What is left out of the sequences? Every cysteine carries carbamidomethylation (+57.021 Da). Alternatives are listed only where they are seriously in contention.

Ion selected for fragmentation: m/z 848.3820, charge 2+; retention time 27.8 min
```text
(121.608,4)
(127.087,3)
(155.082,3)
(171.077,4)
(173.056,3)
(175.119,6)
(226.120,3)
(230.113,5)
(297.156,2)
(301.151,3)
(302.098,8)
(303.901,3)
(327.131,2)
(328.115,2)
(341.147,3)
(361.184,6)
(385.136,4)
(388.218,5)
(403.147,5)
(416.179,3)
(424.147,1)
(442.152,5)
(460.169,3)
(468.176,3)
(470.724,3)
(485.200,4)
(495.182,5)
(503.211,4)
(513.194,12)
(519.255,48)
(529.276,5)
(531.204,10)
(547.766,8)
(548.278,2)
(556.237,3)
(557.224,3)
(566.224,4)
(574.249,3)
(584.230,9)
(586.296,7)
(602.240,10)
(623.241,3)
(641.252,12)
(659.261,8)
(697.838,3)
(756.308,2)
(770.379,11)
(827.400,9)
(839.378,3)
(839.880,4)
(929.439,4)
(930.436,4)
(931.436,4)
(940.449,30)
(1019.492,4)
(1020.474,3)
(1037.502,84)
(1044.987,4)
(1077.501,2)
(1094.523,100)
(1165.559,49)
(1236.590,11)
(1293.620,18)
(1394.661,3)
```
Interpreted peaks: 175.119 (y1); 361.184 (y3); 529.276 (y5); 586.296 (y6); 770.379 (y8); 827.400 (y9); 940.449 (y10); 470.724 (y10(2+)); 1037.502 (y11); 519.255 (y11(2+)); 1094.523 (y12); 547.766 (y12(2+)); 1165.559 (y13); 1236.590 (y14); 1293.620 (y15); 1394.661 (y16); 697.838 (y16(2+)); 173.056 (b2); 302.098 (b3); 403.147 (b4); 460.169 (b5); 531.204 (b6); 602.240 (b7); 659.261 (b8); 756.308 (b9); 1019.492 (y11-H2O); 1020.474 (y11-NH3); 1077.501 (y12-NH3); 385.136 (b4-H2O); 442.152 (b5-H2O); 513.194 (b6-H2O); 584.230 (b7-H2O); 641.252 (b8-H2O); 503.211 (a6); 574.249 (a7); 839.378 (p-H2O(2+)); 839.880 (p-NH3(2+)); 127.087 (GP-CO internal); 155.082 (GP internal); 171.077 (P[+15.9949]G internal); 226.120 (AGP internal); 230.113 (TGA internal); 297.156 (AAGP internal); 301.151 (TGAA internal)
Putative IDs:
* DGETGAAGPP[+15.9949]GPSGPAGER, probability 0.90
Modified residues: oxidation on P10
Share of listed intensity explained: 89%
Backbone bonds with an ion: 14 of 18
From protein: Collagen alpha-1(II) chain (Col2a1, P28481)
Protein's organism: Mus musculus
Stretches of unproven order: D1-G2, P12-S13, P15-A16, G17-E18

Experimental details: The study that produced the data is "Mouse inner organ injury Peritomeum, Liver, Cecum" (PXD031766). The sample material stems from Mus musculus. Experimental condition: strain: C57BL/6J; genotype: wild type; material: peritoneum; site: distant wound; treatment: surface matrix labeling with NHS-biotin and distant injury; time: 24 hours post injury; extract: streptavidin pulldown of biotin-labeled matrix. The proteins had been digested by trypsin. Spectra were acquired by HCD fragmentation; the instrument was Q Exactive HF.